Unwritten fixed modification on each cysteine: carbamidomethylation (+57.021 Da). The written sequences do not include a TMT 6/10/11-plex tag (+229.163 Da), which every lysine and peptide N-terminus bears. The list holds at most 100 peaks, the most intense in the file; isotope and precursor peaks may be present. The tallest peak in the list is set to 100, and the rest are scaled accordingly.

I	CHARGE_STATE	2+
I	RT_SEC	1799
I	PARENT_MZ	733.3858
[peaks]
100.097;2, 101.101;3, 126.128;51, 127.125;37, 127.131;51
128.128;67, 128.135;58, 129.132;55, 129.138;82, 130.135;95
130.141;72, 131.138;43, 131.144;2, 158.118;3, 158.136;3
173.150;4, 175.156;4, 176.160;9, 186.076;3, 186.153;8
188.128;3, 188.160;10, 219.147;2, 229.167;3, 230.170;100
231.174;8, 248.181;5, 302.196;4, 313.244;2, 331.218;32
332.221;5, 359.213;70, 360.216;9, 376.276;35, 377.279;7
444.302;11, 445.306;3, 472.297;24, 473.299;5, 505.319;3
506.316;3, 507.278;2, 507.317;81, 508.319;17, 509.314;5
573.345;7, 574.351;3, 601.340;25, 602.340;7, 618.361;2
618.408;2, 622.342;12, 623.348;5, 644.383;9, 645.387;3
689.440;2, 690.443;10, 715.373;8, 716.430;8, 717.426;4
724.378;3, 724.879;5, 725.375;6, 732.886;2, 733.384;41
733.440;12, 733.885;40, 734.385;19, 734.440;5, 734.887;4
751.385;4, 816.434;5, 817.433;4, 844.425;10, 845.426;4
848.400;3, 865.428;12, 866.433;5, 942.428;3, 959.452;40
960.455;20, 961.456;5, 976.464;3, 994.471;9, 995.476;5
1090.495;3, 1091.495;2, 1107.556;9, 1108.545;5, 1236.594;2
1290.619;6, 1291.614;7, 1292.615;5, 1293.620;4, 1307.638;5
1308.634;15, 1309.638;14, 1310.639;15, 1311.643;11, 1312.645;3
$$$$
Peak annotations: tag reporter 126.13 | tag reporter 127.13 | tag reporter 127.13 | tag reporter 128.13 | tag reporter 128.14 | tag reporter 129.13 | tag reporter 129.14 | tag reporter 130.14 | tag reporter 130.14 | tag reporter 131.14 | tag reporter 131.14 | cleaved tag 230.17 | cleaved tag M+1 231.17 | a1 331.22 | a1 M+1 332.22 | b1 359.21 | b1 M+1 360.22 | y1 376.28 | y1 M+1 377.28 | a2 444.30 | a2 M+1 445.31 | b2 472.30 | b2 M+1 473.30 | y2 507.32 | y2 M+1 508.32 | a3 573.35 | a3 M+1 574.35 | b3 601.34 | b3 M+1 602.34 | y3 622.34 | y3 M+1 623.35 | precursor-H2O²⁺ 724.38 | precursor²⁺ 733.38 | precursor²⁺ M+1 733.89 | precursor²⁺ M+2 734.39 | precursor²⁺ M+3 734.89 | y4 751.39 | a5 816.43 | a5 M+1 817.43 | b5 844.43 | b5 M+1 845.43 | y5-NH3 848.40 | y5 865.43 | y5 M+1 866.43 | b6-NH3 942.43 | b6 959.45 | b6 M+1 960.46 | b6 M+2 961.46 | y6-H2O 976.46 | y6 994.47 | y6 M+1 995.48 | b7 1090.50 | b7 M+1 1091.50 | y7 1107.56
ID: EIENEDMK (0.99)
Theoretical neutral mass: 1464.7536 Da | Mass error: +2.4 ppm | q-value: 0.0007 | Protein match: Protein diaphanous homolog 1 (Diaph1, O08808) | Protein positions: 343-350 | Taxon: Mus musculus | Precursor neutral mass: 1464.757 Da | Residues the ladder does not order: none

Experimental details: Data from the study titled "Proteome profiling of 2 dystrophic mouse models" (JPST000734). The sample under study is from Mus musculus. Recorded for this sample: strain: C57BL/6 background; material: tibialis anterior muscle; health: mixed: healthy and Duchenne muscular dystrophy models; time: 80 weeks of age; multiplexed genotypes: wild type, mdx, mdx52 (3 mice each); fraction: IEF fraction 19. The protease here was trypsin. MS/MS on Q Exactive, fragmentation by HCD.